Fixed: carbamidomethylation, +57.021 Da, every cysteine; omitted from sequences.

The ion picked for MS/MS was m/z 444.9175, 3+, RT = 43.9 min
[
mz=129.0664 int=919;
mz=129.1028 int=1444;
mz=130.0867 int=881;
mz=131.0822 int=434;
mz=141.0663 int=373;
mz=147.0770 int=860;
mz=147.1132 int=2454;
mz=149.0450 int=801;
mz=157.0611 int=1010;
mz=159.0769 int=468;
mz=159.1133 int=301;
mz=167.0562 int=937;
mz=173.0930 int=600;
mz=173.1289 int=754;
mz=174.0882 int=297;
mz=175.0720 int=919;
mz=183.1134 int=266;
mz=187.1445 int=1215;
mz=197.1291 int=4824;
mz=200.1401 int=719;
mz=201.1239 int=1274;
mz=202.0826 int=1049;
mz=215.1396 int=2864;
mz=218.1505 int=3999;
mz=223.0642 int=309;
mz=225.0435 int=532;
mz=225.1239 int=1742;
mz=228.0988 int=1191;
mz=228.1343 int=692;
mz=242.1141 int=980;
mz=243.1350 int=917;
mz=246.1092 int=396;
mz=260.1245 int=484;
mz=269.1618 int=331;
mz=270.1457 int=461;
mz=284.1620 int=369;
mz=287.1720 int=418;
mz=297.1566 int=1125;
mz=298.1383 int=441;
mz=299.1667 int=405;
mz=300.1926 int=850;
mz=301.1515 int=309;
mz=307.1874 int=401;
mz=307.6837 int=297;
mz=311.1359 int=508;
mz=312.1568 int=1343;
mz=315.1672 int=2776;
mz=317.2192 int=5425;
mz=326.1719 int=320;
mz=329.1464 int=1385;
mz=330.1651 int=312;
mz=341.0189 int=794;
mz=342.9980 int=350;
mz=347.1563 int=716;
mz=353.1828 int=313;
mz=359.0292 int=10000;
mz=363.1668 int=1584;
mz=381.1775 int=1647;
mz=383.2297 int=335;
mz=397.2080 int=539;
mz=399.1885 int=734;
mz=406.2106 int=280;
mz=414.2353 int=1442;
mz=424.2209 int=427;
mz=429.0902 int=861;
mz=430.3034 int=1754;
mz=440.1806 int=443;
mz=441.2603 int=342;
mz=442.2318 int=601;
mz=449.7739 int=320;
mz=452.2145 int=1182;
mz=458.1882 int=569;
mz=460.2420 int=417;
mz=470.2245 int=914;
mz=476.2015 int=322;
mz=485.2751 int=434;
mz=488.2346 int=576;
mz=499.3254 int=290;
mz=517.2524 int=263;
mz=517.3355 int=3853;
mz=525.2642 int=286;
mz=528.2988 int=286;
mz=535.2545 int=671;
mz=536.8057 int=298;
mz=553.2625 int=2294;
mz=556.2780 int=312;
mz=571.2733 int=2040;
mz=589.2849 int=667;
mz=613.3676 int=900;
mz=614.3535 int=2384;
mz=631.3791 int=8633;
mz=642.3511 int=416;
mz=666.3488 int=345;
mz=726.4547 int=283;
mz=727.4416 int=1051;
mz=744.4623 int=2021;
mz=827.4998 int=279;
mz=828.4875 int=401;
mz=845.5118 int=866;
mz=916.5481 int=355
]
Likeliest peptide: ELSSATLNSIVAK
Est. probability: 0.99
PTMs: none
Error: +0.8 ppm
Intensity explained: 63%
Bond coverage: 11 of 12
Protein: E3 ubiquitin-protein ligase MYLIP (MYLIP, Q8WY64)
Position in protein: 147-159
Protein's organism: Homo sapiens
Measured neutral mass: 1331.731 Da
Order taken from the database: E1-L2
Fragment assignments:
- 129.1028: y1-H2O
- 130.0867: y1-NH3
- 131.0822: int. SA-CO
- 141.0663: int. SA-H2O
- 147.0770: int. SS-CO
- 147.1132: y1
- 157.0611: int. SS-H2O
- 159.0769: int. SA
- 159.1133: y3^2
- 173.0930: int. AT
- 174.0882: int. NS-CO
- 175.0720: int. SS
- 200.1401: y2-H2O
- 201.1239: y2-NH3
- 202.0826: int. NS
- 215.1396: a2
- 218.1505: y2
- 225.1239: b2-H2O
- 228.0988: int. SSA-H2O
- 228.1343: int. LN
- 242.1141: int. SAT-H2O
- 243.1350: b2
- 246.1092: int. SSA
- 260.1245: int. SAT
- 297.1566: int. LNS-H2O
- 300.1926: y3-NH3
- 307.1874: y6-H2O^2
- 307.6837: y6-NH3^2
- 312.1568: b3-H2O
- 315.1672: int. LNS
- 317.2192: y3
- 330.1651: b3
- 347.1563: int. SSAT
- 399.1885: b4-H2O
- 414.2353: int. NSIV
- 430.3034: y4
- 449.7739: y9-H2O^2
- 460.2420: a5
- 470.2245: b5-H2O
- 488.2346: b5
- 499.3254: y5-H2O
- 517.3355: y5
- 536.8057: y11-H2O^2
- 571.2733: b6-H2O
- 589.2849: b6
- 613.3676: y6-H2O
- 614.3535: y6-NH3
- 631.3791: y6
- 726.4547: y7-H2O
- 727.4416: y7-NH3
- 744.4623: y7
- 827.4998: y8-H2O
- 828.4875: y8-NH3
- 845.5118: y8
- 916.5481: y9

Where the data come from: This one is from Homo sapiens. The protein sample was treated with trypsin for digestion. For these spectra the fragmentation method was HCD.